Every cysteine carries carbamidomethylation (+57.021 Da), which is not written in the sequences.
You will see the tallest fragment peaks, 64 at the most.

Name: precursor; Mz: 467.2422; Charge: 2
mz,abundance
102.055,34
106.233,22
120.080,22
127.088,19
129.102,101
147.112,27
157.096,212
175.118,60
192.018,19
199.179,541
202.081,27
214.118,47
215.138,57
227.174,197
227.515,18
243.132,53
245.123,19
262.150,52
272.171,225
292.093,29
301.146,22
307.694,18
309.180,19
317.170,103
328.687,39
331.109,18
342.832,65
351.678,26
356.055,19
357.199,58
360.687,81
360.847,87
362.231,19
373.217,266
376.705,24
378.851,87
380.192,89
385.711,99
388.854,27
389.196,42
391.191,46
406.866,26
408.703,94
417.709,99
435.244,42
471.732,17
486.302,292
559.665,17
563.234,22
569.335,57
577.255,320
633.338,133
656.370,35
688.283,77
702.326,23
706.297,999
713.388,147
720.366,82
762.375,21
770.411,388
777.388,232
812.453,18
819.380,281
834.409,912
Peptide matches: {"VGGSM[+15.9949]LTPR": 0.99}
Molecular formula: C38H68N12O13S; Precursor error: -5.5 ppm; Cleavages seen: 8 of 8; Organism: Homo sapiens; Residues the ladder does not order: none
Annotated peaks: 834.409 (y8), 770.411 (y8-CH4SO), 486.302 (y4), 373.217 (y3), 777.388 (y7), 272.171 (y2), 157.096 (b2), 713.388 (y7-CH4SO), 633.338 (y5), 317.170 (y5++), 129.102 (a2), 417.709 (y8++), 385.711 (y8-CH4SO++), 408.703 (y8-H2O++), 380.192 (y7-H2O++), 720.366 (y6), 360.687 (y6++), 175.118 (y1), 357.199 (y7-CH4SO++), 215.138 (int. LT), 569.335 (y5-CH4SO), 214.118 (b3), 389.196 (y7++), 435.244 (precursor-CH4SO++), 328.687 (y6-CH4SO++), 656.370 (y6-CH4SO), 292.093 (int. GSM[+15.9949]), 202.081 (int. GGS), 351.678 (y6-H2O++), 301.146 (b4)

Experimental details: The sample was taken from Homo sapiens. Proteins were cut into peptides with trypsin. Ions fragmented via HCD.